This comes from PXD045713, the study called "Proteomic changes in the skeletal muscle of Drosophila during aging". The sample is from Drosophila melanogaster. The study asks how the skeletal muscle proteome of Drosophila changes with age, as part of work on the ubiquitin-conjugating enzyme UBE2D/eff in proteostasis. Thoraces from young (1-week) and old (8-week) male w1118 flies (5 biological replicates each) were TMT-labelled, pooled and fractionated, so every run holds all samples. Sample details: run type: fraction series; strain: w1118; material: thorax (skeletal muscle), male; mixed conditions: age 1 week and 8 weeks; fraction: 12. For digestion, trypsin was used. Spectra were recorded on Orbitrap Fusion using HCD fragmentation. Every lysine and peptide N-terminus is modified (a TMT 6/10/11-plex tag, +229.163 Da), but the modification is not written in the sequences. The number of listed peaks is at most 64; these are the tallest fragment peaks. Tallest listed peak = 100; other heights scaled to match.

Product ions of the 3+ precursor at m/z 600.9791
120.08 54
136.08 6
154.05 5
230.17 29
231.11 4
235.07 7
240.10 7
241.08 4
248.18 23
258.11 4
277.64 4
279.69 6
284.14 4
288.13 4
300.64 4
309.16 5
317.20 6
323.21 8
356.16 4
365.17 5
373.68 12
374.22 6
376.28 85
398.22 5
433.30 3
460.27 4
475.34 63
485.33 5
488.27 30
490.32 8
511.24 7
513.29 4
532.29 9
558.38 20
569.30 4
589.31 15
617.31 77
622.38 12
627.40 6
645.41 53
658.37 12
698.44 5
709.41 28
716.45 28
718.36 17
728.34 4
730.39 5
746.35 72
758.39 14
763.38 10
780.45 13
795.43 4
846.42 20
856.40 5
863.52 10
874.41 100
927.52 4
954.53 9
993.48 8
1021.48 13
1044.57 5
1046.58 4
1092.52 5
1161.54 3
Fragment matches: 376.28 [y1] | 475.34 [y2] | 622.38 [y3] | 709.41 [y4] | 780.45 [y5] | 927.52 [y6] | 317.20 [b1] | 374.22 [b2] | 488.27 [b3] | 617.31 [b4] | 746.35 [b5] | 874.41 [b6] | 1021.48 [b7] | 1092.52 [b8] | 558.38 [y3-CH4SO] | 645.41 [y4-CH4SO] | 716.45 [y5-CH4SO] | 863.52 [y6-CH4SO] | 728.34 [b5-H2O] | 856.40 [b6-H2O] | 1161.54 [b9-H2O] | 460.27 [a3] | 589.31 [a4] | 718.36 [a5] | 846.42 [a6] | 993.48 [a7] | 235.07 [internal-SM[+15.9949]] | 240.10 [internal-EQ-H2O] | 258.11 [internal-EQ] | 120.08 [immonium F] | 230.17 [whole tag]
Peptide: SGNEEQFASM[+15.9949]VK
Match confidence: 0.99
Close rivals: none found
Modified residues: oxidation on M10
Molecular formula: C71[13C]8H127N17[15N]2O26S
Precursor error: +1.4 ppm
Explained intensity: 79%
Cleavages seen: 11 of 11
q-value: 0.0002
Precursor neutral mass: 1799.915 Da